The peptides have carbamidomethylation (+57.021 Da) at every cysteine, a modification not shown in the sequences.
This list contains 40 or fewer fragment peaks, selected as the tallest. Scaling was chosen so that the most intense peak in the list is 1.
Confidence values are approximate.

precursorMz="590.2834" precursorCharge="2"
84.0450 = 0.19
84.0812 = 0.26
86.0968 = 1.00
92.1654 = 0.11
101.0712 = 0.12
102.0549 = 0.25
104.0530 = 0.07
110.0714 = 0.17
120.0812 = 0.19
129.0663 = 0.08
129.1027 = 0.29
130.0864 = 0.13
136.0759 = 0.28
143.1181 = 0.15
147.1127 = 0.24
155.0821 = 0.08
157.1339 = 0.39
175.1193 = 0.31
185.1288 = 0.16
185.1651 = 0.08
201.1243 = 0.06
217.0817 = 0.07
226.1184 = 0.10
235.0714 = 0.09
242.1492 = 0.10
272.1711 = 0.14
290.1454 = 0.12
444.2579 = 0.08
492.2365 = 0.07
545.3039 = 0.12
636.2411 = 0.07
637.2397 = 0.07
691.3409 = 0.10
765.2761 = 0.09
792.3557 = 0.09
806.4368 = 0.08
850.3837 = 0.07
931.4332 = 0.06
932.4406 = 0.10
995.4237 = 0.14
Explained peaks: {"y1": 175.1193, "y2": 272.1711, "y4": 444.2579, "y5": 545.3039, "y9": 995.4237, "b2": 185.1288, "b3": 242.1492, "y9-CH4SO": 931.4332, "a2": 157.1339, "Imm-L/I": 86.0968, "Imm-M": 104.0530}
Putative peptide: ALGMDM[+15.9949]TTAPR
Confidence: 0.70
Not ruled out: ALGM[+15.9949]DMTTAPR (prob. 0.30)
Protein match: Protein bassoon (Bsn, O88737)

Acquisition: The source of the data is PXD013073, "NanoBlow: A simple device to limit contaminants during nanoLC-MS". Biological source: Mus musculus. Experimental condition: material: brain tryptic digest; dose: 100 ng peptide injected. The peptides result from digestion with trypsin. Acquired on Q Exactive with HCD.